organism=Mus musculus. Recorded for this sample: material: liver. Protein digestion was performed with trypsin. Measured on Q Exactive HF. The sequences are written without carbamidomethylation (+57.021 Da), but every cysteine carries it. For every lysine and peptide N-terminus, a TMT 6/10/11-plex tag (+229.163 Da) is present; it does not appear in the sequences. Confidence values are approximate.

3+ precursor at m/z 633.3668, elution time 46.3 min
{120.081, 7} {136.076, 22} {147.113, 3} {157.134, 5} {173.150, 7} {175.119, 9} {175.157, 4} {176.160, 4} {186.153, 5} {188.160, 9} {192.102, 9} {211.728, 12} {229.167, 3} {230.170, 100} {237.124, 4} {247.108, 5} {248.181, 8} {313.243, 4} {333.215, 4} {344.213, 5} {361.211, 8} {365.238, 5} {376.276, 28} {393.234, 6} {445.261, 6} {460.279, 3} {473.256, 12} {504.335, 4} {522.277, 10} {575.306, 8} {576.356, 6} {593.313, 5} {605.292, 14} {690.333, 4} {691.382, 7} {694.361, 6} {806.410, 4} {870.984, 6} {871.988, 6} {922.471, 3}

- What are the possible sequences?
  YEATVEENKK
Match probability: 99%

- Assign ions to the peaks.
  376.276 y1, 393.234 b1, 522.277 b2, 593.313 b3, 694.361 b4, 922.471 b6, 575.306 b3-H2O, 365.238 a1, 136.076 imm(Y), 230.170 whole tag

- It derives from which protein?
  c-Myc-binding protein (Mycbp, Q9EQS3), residues 76 to 85.

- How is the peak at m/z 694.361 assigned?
  Identity of m/z 694.361: b4 - the first 4 residues (YEAT), charge 1+.

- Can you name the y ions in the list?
  y1.